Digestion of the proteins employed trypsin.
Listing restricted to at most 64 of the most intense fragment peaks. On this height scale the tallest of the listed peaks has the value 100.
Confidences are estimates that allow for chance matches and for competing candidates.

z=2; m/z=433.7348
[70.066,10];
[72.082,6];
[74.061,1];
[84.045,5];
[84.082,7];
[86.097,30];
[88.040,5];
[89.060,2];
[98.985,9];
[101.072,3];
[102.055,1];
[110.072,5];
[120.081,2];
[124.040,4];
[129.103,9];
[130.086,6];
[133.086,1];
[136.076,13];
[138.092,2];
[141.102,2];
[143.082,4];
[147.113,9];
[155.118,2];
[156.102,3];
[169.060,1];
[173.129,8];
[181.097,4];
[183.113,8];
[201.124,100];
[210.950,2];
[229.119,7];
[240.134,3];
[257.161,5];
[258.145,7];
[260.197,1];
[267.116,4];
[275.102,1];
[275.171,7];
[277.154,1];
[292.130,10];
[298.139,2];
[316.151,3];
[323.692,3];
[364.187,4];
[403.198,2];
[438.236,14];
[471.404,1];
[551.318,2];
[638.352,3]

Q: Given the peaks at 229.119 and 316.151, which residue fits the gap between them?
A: The gap amounts to 87.032; the matching residue is serine (S) at residue mass 87.032.

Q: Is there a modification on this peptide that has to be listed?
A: None to report.

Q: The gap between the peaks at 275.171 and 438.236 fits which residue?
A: The distance between the peaks is 163.065, which fits the residue mass of tyrosine (Y), 163.063.

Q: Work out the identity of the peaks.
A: y1 147.113; y2 275.171; y3 438.236; y4 551.318; y5 638.352; b2 229.119; b3 316.151; y1-H2O 129.103; y1-NH3 130.086; y2-H2O 257.161; y2-NH3 258.145; b3-H2O 298.139; a1 88.040; a2 201.124; internal-IY 277.154; internal-YQ 292.130; internal-SIY 364.187; imm(Q-NH3) 84.045; imm(K-NH3) 84.082; imm(L/I) 86.097; imm(Q) 101.072; imm(Y) 136.076

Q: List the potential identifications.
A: DLSIYQK (prob. 99%)

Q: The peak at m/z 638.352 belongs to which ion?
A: The ion y5 accounts for m/z 638.352: the last 5 residues (SIYQK), charge 1+.

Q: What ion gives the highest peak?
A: The peak at m/z 201.124 is the ion a2, which here means the first 2 residues (DL), charge 1+, minus CO.

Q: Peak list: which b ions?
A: b2 and b3.

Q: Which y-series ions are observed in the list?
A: y1, y2, y3, y4 and y5.